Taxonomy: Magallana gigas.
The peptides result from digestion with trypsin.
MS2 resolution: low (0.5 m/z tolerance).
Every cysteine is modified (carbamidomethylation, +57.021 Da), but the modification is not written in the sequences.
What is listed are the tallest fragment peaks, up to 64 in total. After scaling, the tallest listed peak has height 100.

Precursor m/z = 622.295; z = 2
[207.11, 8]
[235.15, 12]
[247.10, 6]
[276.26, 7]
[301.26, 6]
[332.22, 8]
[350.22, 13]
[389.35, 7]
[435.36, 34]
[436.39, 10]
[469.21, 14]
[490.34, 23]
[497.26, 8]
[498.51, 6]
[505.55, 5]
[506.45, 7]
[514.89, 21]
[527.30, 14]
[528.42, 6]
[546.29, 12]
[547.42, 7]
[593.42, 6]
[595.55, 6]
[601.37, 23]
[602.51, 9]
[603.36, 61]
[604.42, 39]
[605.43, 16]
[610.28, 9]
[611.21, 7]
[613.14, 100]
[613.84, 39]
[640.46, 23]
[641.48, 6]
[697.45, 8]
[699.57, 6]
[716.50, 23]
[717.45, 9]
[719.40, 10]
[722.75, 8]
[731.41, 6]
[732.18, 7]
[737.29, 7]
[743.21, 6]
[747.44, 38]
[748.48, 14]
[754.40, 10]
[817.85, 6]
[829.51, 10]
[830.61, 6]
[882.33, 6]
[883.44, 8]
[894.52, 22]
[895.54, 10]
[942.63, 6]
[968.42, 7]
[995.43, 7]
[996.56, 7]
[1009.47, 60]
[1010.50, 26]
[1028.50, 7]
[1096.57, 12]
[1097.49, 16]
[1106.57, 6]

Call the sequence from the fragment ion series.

A neutral mass of 1242.575 Da follows from the precursor at m/z 622.295 with charge 2+.

From the C-terminus, the y series, with water plus one proton (19.018) as its origin:
y2 276.26: +257.24 = a gap that could be A + W, or C(+57.02) + P, or E + K/Q, or R + T
y3 389.35: +113.09 = L/I
y4 490.34: +100.99 = T
y6 747.44: +257.10 = a gap that could be A + W, or C(+57.02) + P, or E + K/Q, or R + T
y7 894.52: +147.08 = F
y8 1009.47: +114.95 = D
y9 1096.57: +87.10 = S
What is left from the last y ion to MH+: 147.01 = F

The b series is read from the N-terminus and starts from a proton (1.007):
b2 235.15: +234.14 = a gap that could be A + Y, or F + S, or H + P, or M(+15.99) + S
b3 350.22: +115.07 = D
b4 497.26: +147.04 = F
b6 754.40: +257.14 = a gap that could be A + W, or C(+57.02) + P, or E + K/Q, or R + T
b8 968.42: +214.02 = a gap that could be D + V, or L/I + T
b9 1097.49: +129.07 = E
Subtract the last b ion from the whole peptide (MH+, less water): 128.08 = K/Q

Sequence with mass gaps: FSDF{257.14}TLE(K/Q). I and L are not distinguished.

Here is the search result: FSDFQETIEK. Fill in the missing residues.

257.14 Da is QE, whose residues add up to 257.101.
Whole peptide: calculated 1242.577 Da, measured 1242.575.

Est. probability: 99%
Peak assignments: 207.11 (a2); 235.15 (b2); 276.26 (y2); 332.22 (b3-H2O); 350.22 (b3); 389.35 (y3); 469.21 (a4); 490.34 (y4); 497.26 (b4); 601.37 (y5-H2O); 602.51 (y5-H2O 13C); 613.14 (p-H2O++); 737.29 (b6-NH3); 747.44 (y6); 748.48 (y6 13C); 754.40 (b6); 894.52 (y7); 895.54 (y7 13C); 968.42 (b8); 1009.47 (y8); 1010.50 (y8 13C); 1096.57 (y9); 1097.49 (b9)